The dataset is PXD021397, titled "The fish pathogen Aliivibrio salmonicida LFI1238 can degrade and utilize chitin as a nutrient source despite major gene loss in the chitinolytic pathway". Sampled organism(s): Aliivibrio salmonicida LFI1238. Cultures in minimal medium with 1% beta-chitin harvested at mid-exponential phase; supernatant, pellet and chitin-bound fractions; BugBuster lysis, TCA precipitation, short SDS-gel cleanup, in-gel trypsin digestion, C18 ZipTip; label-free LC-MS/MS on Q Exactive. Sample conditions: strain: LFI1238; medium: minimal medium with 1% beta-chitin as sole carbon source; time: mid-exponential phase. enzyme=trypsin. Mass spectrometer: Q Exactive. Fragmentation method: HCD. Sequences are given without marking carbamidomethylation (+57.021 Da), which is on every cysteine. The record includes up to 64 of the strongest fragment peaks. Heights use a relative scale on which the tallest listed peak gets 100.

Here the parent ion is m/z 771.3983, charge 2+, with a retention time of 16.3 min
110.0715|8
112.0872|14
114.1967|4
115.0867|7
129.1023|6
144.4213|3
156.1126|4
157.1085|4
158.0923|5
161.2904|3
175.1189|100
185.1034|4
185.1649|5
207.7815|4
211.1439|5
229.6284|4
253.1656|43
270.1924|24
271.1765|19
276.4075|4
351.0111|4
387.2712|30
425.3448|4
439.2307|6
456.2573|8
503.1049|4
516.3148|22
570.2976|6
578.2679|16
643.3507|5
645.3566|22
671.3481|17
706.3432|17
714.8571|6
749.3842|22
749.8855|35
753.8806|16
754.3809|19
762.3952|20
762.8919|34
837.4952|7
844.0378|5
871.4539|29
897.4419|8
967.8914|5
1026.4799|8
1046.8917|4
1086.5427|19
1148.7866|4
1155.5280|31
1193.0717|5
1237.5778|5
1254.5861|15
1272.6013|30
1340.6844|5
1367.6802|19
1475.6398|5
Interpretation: IRGENTPEEEVIR
Certainty: high
Modified residues: none; Precursor error: -1.6 ppm; Share of listed intensity explained: 74%; Bonds covered: 10 of 12; Protein match: 6-phosphogluconolactonase (pgl, B6ERV6); Position in protein: 102-114; Organism: Aliivibrio salmonicida; Measured neutral mass: 1540.782 Da; Order not shown by the fragments: G3-E4, P7-E8
Peak labels:
110.0715|8 none
112.0872|14 immonium R-NH3
114.1967|4 none
115.0867|7 none
129.1023|6 none
144.4213|3 none
156.1126|4 none
157.1085|4 y1-H2O
158.0923|5 y1-NH3
161.2904|3 none
175.1189|100 y1
185.1034|4 none
185.1649|5 none
207.7815|4 none
211.1439|5 none
229.6284|4 none
253.1656|43 b2-NH3
270.1924|24 b2
271.1765|19 y2-NH3
276.4075|4 none
351.0111|4 none
387.2712|30 y3
425.3448|4 none
439.2307|6 b4-NH3
456.2573|8 b4
503.1049|4 none
516.3148|22 y4
570.2976|6 b5
578.2679|16 b10 2+
643.3507|5 a6
645.3566|22 y5
671.3481|17 b6
706.3432|17 y12-NH3 2+
714.8571|6 y12 2+
749.3842|22 none
749.8855|35 none
753.8806|16 none
754.3809|19 none
762.3952|20 parent-H2O 2+
762.8919|34 parent-NH3 2+
837.4952|7 none
844.0378|5 none
871.4539|29 y7
897.4419|8 b8
967.8914|5 none
1026.4799|8 b9
1046.8917|4 none
1086.5427|19 y9
1148.7866|4 none
1155.5280|31 b10
1193.0717|5 none
1237.5778|5 b11-NH3
1254.5861|15 b11
1272.6013|30 y11
1340.6844|5 none
1367.6802|19 b12
1475.6398|5 none